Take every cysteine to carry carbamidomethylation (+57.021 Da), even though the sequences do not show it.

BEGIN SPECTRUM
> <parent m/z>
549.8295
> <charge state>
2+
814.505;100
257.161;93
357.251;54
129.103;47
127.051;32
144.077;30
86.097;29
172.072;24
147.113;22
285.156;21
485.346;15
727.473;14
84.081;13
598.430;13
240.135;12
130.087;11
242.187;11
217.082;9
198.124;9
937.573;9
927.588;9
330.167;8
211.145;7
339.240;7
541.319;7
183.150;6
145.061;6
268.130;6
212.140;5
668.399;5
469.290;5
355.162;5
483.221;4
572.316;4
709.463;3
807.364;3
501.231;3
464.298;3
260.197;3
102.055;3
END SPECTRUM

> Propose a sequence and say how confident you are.
[Acetyl]-LDMVIKPLK
ID confidence: strong, 90%

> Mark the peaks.
- 357.251: y(3)
- 129.103: y(1)-18
- 86.097: L/I immonium
- 147.113: y(1)
- 485.346: y(4)
- 84.081: K-17 immonium
- 598.430: y(5)
- 130.087: y(1)-17
- 242.187: y(2)-18
- 339.240: y(3)-18
- 541.319: parent-17^2
- 260.197: y(2)

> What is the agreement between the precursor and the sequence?
From the calculated m/z, 549.8332, an error of -6.7 ppm follows.

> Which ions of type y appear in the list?
y1, y2, y3, y4 and y5.

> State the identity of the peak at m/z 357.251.
mz=357.251; ion=y(3); description=the last 3 residues (PLK), charge 1+